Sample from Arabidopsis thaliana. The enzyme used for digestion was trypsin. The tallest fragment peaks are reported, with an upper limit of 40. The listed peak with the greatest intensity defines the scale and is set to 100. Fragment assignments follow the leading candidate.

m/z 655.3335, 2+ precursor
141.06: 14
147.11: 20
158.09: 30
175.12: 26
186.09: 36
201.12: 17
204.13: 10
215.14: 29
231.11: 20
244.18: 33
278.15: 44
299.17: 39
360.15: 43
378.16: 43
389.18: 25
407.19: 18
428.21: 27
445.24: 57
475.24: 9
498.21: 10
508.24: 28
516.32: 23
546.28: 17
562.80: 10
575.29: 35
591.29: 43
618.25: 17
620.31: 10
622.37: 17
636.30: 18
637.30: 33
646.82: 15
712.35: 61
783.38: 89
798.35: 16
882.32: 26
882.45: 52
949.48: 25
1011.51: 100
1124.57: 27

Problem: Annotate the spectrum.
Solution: 158.09 [a2+]; 175.12 [y1+]; 186.09 [b2+]; 299.17 [b3+]; 428.21 [b4+]; 562.80 [y10++]; 575.29 [y5+]; 646.82 [p-NH3++]; 712.35 [y6+]; 783.38 [y7+]; 882.45 [y8+]; 1124.57 [y10+]

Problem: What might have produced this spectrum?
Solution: {"NAIEVAHQSANR": 0.99}

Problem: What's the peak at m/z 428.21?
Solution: m/z 428.21 is labelled b4+, which refers to the first 4 residues (NAIE), charge 1+.

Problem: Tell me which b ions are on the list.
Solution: b2, b3 and b4.

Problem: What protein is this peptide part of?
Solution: Meiotic nuclear division protein 1 homolog (MND1, Q8GYD2), residues 156 to 167 (other genes whose proteins hold it: 4).

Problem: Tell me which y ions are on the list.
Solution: y1, y5, y6, y7, y8 and y10.